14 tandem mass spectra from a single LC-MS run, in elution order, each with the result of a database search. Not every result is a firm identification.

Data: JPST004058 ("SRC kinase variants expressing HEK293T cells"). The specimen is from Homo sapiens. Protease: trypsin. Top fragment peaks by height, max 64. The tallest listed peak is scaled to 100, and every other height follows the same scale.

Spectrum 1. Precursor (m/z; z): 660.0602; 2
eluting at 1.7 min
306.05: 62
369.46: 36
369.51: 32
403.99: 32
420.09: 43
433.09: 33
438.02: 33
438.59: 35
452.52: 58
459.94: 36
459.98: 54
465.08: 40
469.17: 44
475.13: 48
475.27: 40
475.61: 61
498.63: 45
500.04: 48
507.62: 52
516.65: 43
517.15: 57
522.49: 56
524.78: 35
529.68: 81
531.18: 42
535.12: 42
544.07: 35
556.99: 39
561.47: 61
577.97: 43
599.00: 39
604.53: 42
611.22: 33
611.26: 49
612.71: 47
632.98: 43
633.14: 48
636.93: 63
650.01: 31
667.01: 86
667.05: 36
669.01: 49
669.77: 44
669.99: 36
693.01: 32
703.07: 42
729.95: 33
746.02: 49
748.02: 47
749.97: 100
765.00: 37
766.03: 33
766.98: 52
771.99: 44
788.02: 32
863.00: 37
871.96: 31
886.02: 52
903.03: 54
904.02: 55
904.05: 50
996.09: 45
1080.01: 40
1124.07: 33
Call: no peptide assigned

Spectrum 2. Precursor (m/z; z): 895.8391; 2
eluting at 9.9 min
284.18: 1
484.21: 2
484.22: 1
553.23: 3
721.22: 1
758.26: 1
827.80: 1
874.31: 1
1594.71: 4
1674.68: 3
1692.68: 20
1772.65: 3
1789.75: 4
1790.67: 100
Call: no peptide assigned

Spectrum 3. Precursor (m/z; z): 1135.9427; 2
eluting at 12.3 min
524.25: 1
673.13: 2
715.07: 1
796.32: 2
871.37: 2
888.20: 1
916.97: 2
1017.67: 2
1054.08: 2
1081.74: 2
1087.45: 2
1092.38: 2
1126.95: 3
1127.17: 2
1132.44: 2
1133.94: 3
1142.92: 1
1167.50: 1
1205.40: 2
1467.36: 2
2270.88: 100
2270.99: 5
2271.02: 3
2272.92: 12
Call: no peptide assigned

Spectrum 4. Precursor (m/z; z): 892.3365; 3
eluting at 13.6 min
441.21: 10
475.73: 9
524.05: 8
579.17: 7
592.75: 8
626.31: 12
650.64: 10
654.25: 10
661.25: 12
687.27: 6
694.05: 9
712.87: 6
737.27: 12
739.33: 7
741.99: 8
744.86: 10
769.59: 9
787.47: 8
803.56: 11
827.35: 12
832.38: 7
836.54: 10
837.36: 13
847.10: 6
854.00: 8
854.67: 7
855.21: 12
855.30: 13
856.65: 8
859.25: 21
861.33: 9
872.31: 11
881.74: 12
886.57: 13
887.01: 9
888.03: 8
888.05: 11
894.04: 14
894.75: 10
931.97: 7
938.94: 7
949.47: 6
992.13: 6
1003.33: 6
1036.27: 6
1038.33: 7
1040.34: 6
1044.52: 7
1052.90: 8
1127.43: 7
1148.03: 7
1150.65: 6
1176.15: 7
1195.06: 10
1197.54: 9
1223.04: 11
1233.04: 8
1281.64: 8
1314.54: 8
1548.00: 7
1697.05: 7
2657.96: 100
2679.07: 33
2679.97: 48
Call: no confident match

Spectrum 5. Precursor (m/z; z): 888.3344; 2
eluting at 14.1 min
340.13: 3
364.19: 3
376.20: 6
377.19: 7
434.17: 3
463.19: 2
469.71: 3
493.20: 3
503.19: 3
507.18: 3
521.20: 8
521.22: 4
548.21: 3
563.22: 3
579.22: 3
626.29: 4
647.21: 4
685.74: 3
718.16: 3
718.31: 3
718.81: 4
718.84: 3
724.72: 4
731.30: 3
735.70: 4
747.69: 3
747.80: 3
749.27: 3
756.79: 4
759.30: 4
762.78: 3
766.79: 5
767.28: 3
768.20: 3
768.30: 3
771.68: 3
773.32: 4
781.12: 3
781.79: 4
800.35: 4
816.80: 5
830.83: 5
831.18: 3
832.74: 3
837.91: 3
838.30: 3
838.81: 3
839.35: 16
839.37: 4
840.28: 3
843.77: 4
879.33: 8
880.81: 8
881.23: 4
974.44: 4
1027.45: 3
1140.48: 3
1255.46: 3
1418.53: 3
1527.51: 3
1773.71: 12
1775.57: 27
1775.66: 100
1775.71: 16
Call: not identified

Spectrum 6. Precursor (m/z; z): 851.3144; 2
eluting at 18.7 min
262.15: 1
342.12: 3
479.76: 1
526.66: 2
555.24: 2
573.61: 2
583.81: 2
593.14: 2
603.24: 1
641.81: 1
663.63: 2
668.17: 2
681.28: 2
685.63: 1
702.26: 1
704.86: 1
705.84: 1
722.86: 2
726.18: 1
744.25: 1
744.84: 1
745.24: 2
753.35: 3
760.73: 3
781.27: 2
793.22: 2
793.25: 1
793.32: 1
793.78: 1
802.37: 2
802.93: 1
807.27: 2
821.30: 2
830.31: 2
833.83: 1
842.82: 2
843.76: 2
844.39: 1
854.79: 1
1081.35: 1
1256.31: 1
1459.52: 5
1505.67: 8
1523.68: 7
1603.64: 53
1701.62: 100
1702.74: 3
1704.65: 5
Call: none found

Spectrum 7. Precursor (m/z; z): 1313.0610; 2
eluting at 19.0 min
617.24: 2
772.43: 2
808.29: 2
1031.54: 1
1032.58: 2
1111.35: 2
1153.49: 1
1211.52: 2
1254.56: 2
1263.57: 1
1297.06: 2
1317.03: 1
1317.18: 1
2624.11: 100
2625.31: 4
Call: no peptide assigned

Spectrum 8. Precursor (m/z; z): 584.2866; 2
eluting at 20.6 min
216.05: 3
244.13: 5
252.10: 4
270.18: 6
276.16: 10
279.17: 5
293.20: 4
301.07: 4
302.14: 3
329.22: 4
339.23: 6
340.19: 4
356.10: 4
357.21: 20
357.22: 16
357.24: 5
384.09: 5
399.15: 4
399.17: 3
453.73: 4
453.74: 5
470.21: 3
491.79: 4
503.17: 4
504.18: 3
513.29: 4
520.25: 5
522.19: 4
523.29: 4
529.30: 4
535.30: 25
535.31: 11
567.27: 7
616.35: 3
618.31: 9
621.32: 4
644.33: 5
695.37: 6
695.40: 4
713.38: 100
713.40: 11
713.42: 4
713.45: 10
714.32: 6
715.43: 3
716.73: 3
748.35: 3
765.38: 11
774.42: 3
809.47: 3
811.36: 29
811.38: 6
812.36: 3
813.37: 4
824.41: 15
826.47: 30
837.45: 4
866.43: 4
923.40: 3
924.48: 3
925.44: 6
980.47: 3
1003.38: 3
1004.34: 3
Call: DKLPS(ph)TAEVK [low]; alternatively DKLPST(ph)AEVK [very low]
These differ only in where the modification sits.
Annotated peaks (best match): y7-98 713.38; y8-98 826.47; y7 811.36; precursor-98(2+) 535.30; b3 357.21; b8-98 824.41; b7-98 695.37; y6 714.32; b3-17 340.19; y5-18 529.30; b5-98 523.29; y8-18(2+) 453.73; a3 329.22

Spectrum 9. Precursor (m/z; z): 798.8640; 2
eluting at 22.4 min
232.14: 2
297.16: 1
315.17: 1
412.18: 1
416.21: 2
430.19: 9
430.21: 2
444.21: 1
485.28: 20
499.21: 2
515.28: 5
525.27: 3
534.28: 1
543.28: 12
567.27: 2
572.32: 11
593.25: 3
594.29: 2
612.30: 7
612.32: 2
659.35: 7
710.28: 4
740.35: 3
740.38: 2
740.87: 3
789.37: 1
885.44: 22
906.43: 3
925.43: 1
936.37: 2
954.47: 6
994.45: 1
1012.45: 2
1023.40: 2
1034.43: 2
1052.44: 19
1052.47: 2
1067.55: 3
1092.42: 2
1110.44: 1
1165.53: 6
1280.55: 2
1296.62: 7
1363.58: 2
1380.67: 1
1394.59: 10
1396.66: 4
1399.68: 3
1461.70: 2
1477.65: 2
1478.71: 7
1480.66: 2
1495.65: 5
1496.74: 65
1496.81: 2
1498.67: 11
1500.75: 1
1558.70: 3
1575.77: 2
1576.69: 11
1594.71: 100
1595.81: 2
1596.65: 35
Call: not identified

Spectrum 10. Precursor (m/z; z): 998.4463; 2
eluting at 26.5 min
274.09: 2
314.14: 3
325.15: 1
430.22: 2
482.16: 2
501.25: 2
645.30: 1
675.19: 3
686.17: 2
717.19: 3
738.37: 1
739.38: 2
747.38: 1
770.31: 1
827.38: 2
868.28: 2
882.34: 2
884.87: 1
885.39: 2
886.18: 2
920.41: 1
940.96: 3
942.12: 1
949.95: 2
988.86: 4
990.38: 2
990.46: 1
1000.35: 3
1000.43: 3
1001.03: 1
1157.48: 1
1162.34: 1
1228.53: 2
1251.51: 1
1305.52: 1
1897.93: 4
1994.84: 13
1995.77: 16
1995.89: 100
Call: GGIDNPAITS(ph)DQELDDKK [low]; alternatively GGIDNPAIT(ph)SDQELDDKK [very low]
These differ only in where the modification sits.
Annotated peaks (best match): y14(2+) 827.38; y15(2+) 884.87; y9 1157.48; y6 747.38; y8 990.46; b4-18 325.15; b8 738.37

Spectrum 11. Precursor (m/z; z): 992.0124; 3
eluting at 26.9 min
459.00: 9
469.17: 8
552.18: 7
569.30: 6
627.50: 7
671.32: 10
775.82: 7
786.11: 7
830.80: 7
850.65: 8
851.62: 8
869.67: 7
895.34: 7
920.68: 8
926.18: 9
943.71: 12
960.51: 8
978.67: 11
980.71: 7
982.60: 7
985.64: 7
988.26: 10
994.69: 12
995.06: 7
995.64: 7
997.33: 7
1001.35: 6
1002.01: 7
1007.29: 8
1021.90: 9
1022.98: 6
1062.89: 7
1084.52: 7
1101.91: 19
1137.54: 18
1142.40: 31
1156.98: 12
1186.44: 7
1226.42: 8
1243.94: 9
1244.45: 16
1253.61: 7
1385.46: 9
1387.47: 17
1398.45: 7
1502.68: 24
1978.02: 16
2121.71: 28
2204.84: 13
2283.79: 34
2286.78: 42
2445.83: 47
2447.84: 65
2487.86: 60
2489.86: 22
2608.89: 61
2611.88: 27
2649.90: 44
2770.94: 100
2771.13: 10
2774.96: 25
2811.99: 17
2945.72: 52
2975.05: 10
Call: unassigned

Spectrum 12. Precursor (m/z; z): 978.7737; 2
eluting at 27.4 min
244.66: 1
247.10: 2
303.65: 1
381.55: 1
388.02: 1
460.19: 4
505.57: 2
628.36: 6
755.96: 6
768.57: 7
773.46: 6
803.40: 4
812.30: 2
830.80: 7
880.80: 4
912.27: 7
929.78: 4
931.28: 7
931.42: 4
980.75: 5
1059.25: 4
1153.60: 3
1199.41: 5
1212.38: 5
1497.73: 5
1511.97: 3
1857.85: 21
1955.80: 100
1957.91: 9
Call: unassigned

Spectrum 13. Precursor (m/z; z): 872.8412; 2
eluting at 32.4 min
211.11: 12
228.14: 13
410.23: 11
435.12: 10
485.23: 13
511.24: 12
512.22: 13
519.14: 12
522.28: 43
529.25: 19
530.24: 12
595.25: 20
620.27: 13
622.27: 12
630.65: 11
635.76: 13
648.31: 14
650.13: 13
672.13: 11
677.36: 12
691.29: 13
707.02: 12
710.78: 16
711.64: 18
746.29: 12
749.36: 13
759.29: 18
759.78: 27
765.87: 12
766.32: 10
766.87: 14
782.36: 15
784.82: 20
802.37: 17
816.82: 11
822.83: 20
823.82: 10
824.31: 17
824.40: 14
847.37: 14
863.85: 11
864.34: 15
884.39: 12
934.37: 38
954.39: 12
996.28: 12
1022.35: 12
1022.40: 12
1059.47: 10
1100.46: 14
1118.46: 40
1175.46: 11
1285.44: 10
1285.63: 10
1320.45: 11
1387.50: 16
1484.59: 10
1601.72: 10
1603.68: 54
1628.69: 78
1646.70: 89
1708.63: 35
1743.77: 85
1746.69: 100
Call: VQMTS(ph)PSSTGS(ph)PMFK [high]; alternatively VQMT(ph)SPSSTGS(ph)PMFK [very low]
These differ only in where the modification sits.
Precursor mass error: +1.6 ppm
Cleavages seen: 7 of 14
Residues whose order the peaks leave open: V1-Q2, M3-T4, P6-S7, S8-T9, G10-S11, M13-K15
Annotated peaks (best match): y4 522.28; y10 1118.46; y8 934.37; y13(2+)+i 759.78; b5-98 529.25; y13(2+) 759.29; precursor-17(2+) 864.34; y10-18 1100.46; y6-98 648.31; y7-98 749.36; b2 228.14; b2-17 211.11; y6 746.29; precursor-18(2+) 863.85; b12 1320.45; y11 1285.44

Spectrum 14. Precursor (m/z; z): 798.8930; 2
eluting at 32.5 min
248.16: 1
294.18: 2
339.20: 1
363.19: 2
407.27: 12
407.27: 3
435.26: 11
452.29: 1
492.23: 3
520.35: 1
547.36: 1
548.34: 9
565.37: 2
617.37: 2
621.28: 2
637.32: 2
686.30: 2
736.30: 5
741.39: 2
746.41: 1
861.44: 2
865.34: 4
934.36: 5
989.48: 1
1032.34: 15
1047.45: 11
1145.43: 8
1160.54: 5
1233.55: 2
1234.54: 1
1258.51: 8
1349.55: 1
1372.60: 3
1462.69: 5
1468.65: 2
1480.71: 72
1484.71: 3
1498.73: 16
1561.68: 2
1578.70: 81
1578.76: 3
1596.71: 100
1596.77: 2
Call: none found